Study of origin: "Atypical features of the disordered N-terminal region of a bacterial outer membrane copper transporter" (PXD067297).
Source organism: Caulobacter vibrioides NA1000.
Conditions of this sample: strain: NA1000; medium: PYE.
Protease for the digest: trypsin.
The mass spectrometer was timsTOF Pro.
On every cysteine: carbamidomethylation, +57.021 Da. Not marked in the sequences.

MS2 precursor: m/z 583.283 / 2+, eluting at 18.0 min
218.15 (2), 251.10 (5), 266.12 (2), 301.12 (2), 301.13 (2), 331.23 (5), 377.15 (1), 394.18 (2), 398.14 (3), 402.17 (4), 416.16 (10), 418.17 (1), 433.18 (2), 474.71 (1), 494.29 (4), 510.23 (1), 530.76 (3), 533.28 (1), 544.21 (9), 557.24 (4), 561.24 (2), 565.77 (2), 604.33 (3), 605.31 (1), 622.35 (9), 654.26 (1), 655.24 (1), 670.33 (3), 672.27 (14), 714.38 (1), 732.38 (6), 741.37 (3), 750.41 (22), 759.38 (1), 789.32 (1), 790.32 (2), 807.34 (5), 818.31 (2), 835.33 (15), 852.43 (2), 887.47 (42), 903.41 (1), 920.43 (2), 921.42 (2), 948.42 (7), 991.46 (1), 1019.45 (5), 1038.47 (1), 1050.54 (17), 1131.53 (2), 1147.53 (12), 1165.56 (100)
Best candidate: DYHQQYLAK [0.99]
Modified residues: none | Molecular formula: C53H76N14O16 | Calculated mass: 1164.5564 Da | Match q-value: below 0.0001 | Protein: Peptide methionine sulfoxide reductase MsrA 1 (msrA1, Q9A9I6) | Position in protein: 186-194 | Organism: Caulobacter vibrioides | Neutral mass: 1164.551 Da | Specificity: one end was not made by the enzyme
Fragment assignments:
y2 218.15
a2 251.10
int(HQ) 266.12
int(YH) 301.13
y3 331.23
int(HQQ) 394.18
b3-H2O 398.14
b3 416.16
b6 2+ 418.17
b7 2+ 474.71
y4 494.29
b8 2+ 510.23
b4 544.21
int(YHQQ) 557.24
y5 622.35
b5-H2O 654.26
b5-NH3 655.24
b5 672.27
y6 750.41
a6 807.34
b6-NH3 818.31
b6 835.33
y7 887.47
b7 948.42
a8 991.46
b8 1019.45
y8 1050.54
prec 1165.56